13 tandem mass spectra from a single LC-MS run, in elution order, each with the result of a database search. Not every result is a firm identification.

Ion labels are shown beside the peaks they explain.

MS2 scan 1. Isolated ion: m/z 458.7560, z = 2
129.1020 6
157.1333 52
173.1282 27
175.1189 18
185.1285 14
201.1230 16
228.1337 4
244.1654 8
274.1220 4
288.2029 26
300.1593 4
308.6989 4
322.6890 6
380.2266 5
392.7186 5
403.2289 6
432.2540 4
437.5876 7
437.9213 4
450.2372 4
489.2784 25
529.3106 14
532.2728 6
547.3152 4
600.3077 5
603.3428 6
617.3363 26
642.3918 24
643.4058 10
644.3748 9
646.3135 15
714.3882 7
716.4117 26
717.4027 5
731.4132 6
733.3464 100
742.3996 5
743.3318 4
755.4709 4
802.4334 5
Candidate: no reliable match
Measured neutral mass: 915.497 Da

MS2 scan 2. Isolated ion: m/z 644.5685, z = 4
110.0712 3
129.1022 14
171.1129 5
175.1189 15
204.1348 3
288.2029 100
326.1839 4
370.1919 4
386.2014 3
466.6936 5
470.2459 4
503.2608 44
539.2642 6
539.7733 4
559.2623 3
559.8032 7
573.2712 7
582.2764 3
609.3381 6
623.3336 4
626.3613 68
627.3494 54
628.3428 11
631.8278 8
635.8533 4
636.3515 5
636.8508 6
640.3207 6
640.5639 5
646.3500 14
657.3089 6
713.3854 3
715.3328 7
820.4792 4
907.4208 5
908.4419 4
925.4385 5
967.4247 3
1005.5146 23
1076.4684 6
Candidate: none found
Measured neutral mass: 2574.245 Da

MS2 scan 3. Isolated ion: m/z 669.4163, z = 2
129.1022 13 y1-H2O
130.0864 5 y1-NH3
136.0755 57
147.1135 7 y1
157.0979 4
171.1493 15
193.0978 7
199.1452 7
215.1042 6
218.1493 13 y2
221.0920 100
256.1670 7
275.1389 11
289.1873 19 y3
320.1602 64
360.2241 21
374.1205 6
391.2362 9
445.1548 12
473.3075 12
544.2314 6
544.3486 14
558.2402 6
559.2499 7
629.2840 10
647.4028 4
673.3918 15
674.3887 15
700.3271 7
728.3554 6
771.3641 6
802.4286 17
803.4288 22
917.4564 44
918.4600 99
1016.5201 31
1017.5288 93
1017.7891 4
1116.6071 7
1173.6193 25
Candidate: KPAEKKAAKPAAK
Assignment confidence: doubtful
Close rivals: nothing close
Measured neutral mass: 1336.818 Da
Probable second peptide in the scan: YGVVDEEALAAAK, 2+, precursor 668.34. Ions: b2 221.0920, b3 320.1602, y4 360.2241, y5 473.3075, y6 544.3486, y7 673.3918, y8 802.4286, y9 917.4564, y10 1016.5201

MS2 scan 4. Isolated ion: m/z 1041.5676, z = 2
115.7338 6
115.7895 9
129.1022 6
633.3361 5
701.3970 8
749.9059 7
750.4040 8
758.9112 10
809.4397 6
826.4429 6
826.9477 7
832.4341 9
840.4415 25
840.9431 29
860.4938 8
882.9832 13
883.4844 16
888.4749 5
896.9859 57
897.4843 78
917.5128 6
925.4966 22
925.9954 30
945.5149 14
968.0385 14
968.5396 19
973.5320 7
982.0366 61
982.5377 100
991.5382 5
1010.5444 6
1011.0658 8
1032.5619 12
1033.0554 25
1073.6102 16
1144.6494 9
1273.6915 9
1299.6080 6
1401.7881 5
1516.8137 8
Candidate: none found
Measured neutral mass: 2081.121 Da

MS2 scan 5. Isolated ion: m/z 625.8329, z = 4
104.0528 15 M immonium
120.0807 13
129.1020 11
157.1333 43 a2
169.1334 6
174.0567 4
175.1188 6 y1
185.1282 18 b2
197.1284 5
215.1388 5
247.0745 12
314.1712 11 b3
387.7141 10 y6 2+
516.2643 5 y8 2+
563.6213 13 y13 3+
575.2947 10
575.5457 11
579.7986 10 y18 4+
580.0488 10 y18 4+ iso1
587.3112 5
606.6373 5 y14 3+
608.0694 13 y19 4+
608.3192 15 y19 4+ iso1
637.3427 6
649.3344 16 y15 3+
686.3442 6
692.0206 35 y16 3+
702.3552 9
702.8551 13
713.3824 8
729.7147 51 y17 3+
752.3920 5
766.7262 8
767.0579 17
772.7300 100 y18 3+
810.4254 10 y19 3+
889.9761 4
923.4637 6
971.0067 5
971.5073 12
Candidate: ALEIQKELRQMEQENRESLR
Assignment confidence: fairly confident
Close rivals: nothing close
PTMs: none | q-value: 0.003 | Measured neutral mass: 2499.302 Da | Residues the ladder does not order: L8-E12, Q13-E14, N15-L19

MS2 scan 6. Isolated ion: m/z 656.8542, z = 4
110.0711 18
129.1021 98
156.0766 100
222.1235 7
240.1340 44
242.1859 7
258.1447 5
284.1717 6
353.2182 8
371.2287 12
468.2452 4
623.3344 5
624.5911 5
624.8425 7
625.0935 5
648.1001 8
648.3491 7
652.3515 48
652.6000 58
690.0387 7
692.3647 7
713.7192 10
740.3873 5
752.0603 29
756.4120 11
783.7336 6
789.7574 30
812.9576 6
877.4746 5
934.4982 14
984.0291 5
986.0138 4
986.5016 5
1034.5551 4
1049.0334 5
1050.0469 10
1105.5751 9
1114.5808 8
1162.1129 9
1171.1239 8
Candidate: unknown
Measured neutral mass: 2623.388 Da

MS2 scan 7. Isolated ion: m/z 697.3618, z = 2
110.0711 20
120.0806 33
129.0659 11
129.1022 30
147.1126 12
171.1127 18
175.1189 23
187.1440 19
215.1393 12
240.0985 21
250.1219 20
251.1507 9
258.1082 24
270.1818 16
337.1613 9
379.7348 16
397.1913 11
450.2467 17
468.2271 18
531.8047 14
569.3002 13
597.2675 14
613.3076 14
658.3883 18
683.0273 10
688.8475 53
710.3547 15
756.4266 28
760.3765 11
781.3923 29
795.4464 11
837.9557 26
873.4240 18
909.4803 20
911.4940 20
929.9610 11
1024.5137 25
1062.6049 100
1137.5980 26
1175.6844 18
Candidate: unidentified
Measured neutral mass: 1392.709 Da
Some peaks fit a peptide that may have been co-isolated: IGVFYGAAHLPGLHGALLER, 3+, precursor 697.73. Ions: b2 171.1127, y1 175.1189, b3 270.1818, y6 658.3883, y7 795.4464, y10 1062.6049, y11 1175.6844

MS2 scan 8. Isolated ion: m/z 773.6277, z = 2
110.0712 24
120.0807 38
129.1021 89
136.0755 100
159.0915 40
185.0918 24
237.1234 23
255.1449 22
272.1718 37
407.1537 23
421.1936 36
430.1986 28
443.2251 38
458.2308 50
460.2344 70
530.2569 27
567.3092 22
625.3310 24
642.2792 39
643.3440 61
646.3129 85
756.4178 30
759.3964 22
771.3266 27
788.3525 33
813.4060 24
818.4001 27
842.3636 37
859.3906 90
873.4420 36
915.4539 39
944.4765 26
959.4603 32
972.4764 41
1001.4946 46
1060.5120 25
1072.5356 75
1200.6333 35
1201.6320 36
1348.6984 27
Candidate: not identified
Measured neutral mass: 1545.241 Da
Some peaks fit a peptide that may have been co-isolated: QTGRSEEAITTYENYFKAQNLWGMPR, 4+, precursor 773.38. Ions: y2 272.1718, y4 460.2344, y5 646.3129, y6 759.3964, b7 788.3525, b8 859.3906, y7 873.4420, b9 972.4764, y8 1001.4946, y9 1072.5356, y10 1200.6333

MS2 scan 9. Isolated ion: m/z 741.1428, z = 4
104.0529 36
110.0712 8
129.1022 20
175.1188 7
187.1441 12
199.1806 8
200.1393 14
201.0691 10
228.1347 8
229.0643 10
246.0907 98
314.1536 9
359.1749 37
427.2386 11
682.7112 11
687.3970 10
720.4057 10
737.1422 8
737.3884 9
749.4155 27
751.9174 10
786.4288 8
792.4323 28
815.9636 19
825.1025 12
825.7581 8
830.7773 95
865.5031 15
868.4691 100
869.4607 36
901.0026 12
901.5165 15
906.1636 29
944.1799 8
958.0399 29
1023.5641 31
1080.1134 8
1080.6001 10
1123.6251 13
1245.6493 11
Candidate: no confident match
Measured neutral mass: 2960.542 Da

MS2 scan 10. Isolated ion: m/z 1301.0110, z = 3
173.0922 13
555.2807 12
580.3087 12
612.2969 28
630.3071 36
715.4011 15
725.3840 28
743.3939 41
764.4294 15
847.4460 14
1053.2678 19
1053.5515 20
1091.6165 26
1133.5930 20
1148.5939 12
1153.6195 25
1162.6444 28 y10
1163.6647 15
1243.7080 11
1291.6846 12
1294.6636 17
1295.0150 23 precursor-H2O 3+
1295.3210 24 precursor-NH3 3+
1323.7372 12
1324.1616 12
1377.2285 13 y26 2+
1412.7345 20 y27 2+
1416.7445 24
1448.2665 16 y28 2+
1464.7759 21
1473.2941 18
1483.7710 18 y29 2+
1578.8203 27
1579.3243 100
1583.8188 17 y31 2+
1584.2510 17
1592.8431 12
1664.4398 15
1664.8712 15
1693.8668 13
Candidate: SANTFTLEAAAAANIQVVGSDKGSQAVHDLIVAYQANR
Assignment confidence: tentative
Close rivals: nothing close
Measured neutral mass: 3900.011 Da
Probable second peptide in the scan: TALTDAGLPDIGEHLVGQTAFVTGASDVAGAAKAINTFAK, 3+, precursor 1300.34. Ions: b2 173.0922, y5 580.3087, b7 630.3071, b8 743.3939, y7 764.4294

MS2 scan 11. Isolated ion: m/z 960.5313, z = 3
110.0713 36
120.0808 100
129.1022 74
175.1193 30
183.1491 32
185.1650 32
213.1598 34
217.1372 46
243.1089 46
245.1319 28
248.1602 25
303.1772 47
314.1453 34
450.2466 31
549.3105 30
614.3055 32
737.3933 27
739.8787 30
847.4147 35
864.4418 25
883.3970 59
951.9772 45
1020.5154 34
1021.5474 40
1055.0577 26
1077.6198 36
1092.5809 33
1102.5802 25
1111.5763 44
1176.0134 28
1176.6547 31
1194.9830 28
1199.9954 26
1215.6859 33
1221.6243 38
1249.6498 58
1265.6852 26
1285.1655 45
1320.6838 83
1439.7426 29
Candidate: no confident match
Measured neutral mass: 2878.572 Da

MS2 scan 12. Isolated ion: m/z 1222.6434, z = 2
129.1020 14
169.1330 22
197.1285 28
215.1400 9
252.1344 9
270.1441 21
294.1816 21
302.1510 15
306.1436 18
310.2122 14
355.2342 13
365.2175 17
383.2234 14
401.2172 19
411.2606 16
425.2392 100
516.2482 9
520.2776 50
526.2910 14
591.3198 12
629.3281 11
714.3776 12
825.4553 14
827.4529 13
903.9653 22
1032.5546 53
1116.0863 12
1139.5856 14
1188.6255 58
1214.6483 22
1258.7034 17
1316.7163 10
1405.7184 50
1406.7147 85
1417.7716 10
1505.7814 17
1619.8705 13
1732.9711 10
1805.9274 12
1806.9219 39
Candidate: none found
Measured neutral mass: 2443.272 Da

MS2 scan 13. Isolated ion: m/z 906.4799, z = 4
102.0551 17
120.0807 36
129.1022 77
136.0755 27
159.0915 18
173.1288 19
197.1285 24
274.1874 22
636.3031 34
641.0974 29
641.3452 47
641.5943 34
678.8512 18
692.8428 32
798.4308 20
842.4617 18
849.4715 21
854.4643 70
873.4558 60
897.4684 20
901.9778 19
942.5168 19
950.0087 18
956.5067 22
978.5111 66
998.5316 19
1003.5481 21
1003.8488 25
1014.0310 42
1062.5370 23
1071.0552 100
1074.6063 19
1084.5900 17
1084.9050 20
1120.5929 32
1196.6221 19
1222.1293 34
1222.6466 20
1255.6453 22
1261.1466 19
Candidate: unidentified
Measured neutral mass: 3621.890 Da

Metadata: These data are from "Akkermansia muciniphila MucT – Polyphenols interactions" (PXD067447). Organism(s): Akkermansia muciniphila ATCC BAA-835. The sample: strain: MucT (ATCC BAA-835); material: cells; medium: basal medium; treatment: vehicle control; time: 21 h. The peptides result from digestion with trypsin. The mass spectrometer used was Orbitrap Exploris 480, with HCD as the fragmentation method.